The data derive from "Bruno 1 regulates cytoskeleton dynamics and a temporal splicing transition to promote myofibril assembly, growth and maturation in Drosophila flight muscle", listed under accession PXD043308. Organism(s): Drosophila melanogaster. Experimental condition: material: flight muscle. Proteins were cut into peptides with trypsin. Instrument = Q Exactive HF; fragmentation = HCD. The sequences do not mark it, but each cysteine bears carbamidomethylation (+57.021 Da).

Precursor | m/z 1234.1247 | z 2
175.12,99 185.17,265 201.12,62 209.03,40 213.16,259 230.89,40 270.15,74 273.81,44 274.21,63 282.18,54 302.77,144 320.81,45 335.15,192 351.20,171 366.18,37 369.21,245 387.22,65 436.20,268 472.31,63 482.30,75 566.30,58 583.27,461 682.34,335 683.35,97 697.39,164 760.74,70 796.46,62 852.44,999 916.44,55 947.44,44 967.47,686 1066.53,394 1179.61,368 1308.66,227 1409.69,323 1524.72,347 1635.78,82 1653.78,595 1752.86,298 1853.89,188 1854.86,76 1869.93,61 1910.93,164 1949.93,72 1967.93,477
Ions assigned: 175.12: y1+ | 185.17: a2+ | 201.12: IS internal | 213.16: b2+ | 282.18: b3-H2O+ | 335.15: y2+ | 369.21: b4-H2O+ | 387.22: b4+ | 436.20: y3+ | 482.30: b5-H2O+ | 583.27: y4+ | 682.34: y5+ | 697.39: b8-H2O+ | 796.46: b9-H2O+ | 852.44: y7+ | 947.44: y17-NH3++ | 967.47: y8+ | 1066.53: y9+ | 1179.61: y10+ | 1308.66: y11+ | 1409.69: y12+ | 1524.72: y13+ | 1635.78: y14-H2O+ | 1653.78: y14+ | 1752.86: y15+ | 1853.89: y16+ | 1910.93: y17+ | 1949.93: y18-H2O+ | 1967.93: y18+
Peptide: VISSLGGTVEDTELVDGLVFTCR
Posterior probability: 0.99
Modifications: only the fixed ones; Molecular formula: C106H175N27O38S; Theoretical neutral mass: 2466.2312 Da; Precursor mass error: +1.5 ppm; Intensity explained: 87%; Bond coverage: 19 of 22; Protein: T-complex protein 1 subunit delta (CCT4, Q9VK69); Location: 203-225; Order not shown by the fragments: V1-I2, G17-L18